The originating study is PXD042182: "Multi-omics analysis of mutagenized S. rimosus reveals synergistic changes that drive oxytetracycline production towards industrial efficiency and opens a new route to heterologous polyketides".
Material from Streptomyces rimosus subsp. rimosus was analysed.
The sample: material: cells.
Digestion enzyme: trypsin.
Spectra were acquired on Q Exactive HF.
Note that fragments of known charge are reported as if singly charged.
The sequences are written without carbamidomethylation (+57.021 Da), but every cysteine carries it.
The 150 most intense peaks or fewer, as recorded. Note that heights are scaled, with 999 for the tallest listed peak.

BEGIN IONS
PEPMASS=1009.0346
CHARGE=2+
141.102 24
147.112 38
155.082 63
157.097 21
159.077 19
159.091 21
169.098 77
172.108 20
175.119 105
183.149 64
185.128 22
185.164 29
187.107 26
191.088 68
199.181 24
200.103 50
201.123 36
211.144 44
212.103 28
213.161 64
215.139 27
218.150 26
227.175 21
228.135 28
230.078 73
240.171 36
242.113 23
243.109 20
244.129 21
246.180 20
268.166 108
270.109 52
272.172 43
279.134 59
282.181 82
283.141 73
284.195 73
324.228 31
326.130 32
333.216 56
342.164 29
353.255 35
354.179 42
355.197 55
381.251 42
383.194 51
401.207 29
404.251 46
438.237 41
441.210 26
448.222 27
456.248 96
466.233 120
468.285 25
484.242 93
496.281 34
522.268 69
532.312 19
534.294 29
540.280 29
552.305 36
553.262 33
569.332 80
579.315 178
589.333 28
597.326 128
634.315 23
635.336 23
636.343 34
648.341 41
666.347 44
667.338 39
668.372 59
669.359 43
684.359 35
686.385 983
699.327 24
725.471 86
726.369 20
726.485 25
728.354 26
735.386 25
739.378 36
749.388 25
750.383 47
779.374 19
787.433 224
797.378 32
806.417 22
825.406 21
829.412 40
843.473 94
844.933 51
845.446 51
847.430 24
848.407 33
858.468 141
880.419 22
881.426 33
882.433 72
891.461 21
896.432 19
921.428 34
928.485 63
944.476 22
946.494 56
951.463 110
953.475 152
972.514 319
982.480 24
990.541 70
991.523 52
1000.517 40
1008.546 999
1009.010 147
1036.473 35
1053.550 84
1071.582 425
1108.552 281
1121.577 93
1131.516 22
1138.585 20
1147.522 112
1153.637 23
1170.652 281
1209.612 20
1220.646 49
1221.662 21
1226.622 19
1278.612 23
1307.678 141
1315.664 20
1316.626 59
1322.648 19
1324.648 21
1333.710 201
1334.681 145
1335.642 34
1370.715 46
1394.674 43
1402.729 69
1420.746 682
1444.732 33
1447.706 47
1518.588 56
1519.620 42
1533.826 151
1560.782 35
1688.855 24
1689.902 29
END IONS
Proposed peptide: TDGPLLSYVVNATPGQASVK (99%)
Mods: none
Formula: C89H145N23O30
Theoretical neutral mass: 2016.0528 Da
Mass error: +0.9 ppm
Explained intensity: 51%
Bond coverage: 15 of 19
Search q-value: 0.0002
Source protein: Thermophilic serine proteinase (SRIMR7_31970, A0ABY3Z8Z8)
Location: 46-65
Organism: Streptomyces rimosus
Order not shown by the fragments: T1-L5
Ions assigned: y(1) = 147.112, y(2) = 246.180, y(3) = 333.216, y(4) = 404.251, y(5) = 532.312, y(6) = 589.333, y(7) = 686.385, y(8) = 787.433, y(9) = 858.468, y(10) = 972.514, y(11) = 1071.582, y(12) = 1170.652, y(13) = 1333.710, y(14) = 1420.746, y(15) = 1533.826, b(5) = 484.242, b(6) = 597.326, b(7) = 684.359, b(8) = 847.430, b(9) = 946.494, y(7)-H2O = 668.372, y(7)-NH3 = 669.359, y(14)-H2O = 1402.729, b(5)-H2O = 466.233, b(6)-H2O = 579.315, b(7)-H2O = 666.347, b(8)-H2O = 829.412, b(9)-H2O = 928.485, a(5) = 456.248, a(6) = 569.332, prec-NH3++ = 1000.517, int. GP = 155.082, int. AS = 159.077, int. SV-H2O = 169.098, int. QA-CO = 172.108, int. PL-CO = 183.149, int. SV = 187.107, int. LL-CO = 199.181, int. QA = 200.103, int. LS = 201.123, int. PL = 211.144, int. LL = 227.175, int. GPL = 268.166, int. DGP = 270.109, int. PGQ = 283.141, int. PLL = 324.228, int. PGQA = 354.179, int. GPLL = 381.251, int. DGPL = 383.194, int. PGQAS = 441.210, int. PGQASV = 540.280